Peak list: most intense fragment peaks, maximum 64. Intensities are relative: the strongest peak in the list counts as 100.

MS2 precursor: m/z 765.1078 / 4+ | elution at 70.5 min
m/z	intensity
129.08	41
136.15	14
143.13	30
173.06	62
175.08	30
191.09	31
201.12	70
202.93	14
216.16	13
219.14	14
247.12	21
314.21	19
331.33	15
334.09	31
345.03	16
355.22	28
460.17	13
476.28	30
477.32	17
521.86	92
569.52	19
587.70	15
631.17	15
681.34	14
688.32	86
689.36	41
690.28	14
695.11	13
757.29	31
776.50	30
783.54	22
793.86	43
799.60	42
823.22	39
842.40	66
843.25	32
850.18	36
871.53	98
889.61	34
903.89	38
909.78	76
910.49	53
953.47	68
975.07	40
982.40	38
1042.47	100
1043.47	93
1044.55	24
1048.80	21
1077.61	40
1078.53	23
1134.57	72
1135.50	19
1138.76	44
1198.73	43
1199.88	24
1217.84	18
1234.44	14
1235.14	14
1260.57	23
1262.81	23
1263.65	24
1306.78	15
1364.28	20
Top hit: LSMDSGAENGFLHFYQSMPEKPDTTVR
Estimated probability: 99%
Formula: C133H201N35O44S2 | Calculated monoisotopic mass: 3056.4008 Da | Precursor mass error: +0.4 ppm | Bonds covered: 14 of 26 | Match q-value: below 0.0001 | Precursor neutral mass: 3056.402 Da
Fragment annotation: 175.08: y1 | 476.28: y4 | 688.32: y6 | 1042.47: y9 | 521.86: y9^2 | 1260.57: y11 | 695.11: y12^2 | 776.50: y13^2 | 850.18: y14^2 | 975.07: y16^2 | 1048.80: y17^2 | 1198.73: y20^2 | 799.60: y20^3 | 1262.81: y22^2 | 842.40: y22^3 | 953.47: y25^3 | 982.40: y26^3 | 201.12: b2 | 314.21: b3-18 | 173.06: a2 | 823.22: y21^3 or b22^3 | 1234.44: y21^2 or b22^2 | 136.15: Imm-Y | 689.36: y6 iso1

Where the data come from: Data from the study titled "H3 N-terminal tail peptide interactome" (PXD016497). Source species: Xenopus laevis. Experimental condition: material: egg extract; extract: biotinylated H3.3 N-terminal tail peptide pull-down, streptavidin beads. Enzyme: trypsin. Run on Orbitrap Fusion, fragmented with HCD. Expect fragment mass errors of up to 0.5 m/z.